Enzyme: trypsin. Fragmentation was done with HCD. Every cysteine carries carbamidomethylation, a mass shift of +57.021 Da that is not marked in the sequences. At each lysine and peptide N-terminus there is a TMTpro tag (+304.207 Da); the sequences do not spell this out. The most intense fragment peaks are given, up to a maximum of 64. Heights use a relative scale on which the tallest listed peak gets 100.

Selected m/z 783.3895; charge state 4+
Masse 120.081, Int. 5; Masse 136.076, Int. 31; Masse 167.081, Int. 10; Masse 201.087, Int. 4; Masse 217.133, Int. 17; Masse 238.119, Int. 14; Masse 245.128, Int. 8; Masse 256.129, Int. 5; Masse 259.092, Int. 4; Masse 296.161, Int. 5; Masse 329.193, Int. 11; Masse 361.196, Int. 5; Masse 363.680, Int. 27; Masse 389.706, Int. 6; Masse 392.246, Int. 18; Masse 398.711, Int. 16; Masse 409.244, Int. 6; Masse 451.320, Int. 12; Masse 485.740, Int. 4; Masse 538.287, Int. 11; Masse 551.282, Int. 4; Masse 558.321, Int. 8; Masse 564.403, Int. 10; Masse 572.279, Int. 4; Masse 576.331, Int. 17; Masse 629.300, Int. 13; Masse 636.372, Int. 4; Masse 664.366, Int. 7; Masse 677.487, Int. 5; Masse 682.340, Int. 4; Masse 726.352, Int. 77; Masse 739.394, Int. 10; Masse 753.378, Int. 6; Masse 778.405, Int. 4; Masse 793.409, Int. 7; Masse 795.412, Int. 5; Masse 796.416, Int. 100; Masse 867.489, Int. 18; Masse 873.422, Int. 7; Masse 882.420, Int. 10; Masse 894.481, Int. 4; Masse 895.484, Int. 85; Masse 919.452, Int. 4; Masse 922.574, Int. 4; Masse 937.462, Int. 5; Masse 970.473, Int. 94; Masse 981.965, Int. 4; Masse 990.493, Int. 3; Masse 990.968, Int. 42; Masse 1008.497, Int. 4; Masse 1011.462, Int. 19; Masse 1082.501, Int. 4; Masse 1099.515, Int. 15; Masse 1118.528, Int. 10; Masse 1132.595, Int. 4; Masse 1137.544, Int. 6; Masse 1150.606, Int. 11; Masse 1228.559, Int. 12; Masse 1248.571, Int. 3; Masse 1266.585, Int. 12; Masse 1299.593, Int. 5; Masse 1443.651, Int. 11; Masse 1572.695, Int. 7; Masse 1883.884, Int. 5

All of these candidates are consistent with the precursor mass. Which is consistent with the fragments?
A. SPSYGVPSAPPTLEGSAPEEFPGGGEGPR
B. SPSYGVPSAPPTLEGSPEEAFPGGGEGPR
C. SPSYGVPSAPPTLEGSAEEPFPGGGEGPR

C, which is SPSYGVPSAPPTLEGSAEEPFPGGGEGPR. The b and y ions that match come to 19 for A, 18 for B and 22 for C.

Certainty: 0.99
Ion assignments: b5 = 796.42, y10 = 970.47, b6 = 895.48, y8 = 726.35, y20++ = 990.97, Y immonium = 136.08, y8++ = 363.68, a6 = 867.49, b1 = 392.25, b3 = 576.33, int PF-CO = 217.13, y11 = 1099.52, int PSA-H2O = 238.12, y7 = 629.30, y12 = 1228.56, int PPTLE = 538.29, b9 = 1150.61, y3 = 329.19, y15 = 1443.65, b4 = 739.39, y23++ = 1118.53, b3-H2O = 558.32, int PF = 245.13, y16 = 1572.70, y9 = 873.42, int PPTL = 409.24, y13 = 1299.59, int PSA = 256.13, F immonium = 120.08, int PPT = 296.16, y19 = 1883.88, int EE = 259.09, y10++ = 485.74, int AE = 201.09, b9-H2O = 1132.60, int PSAPPT = 551.28, b5-H2O = 778.41, y20-H2O++ = 981.97, y6 = 572.28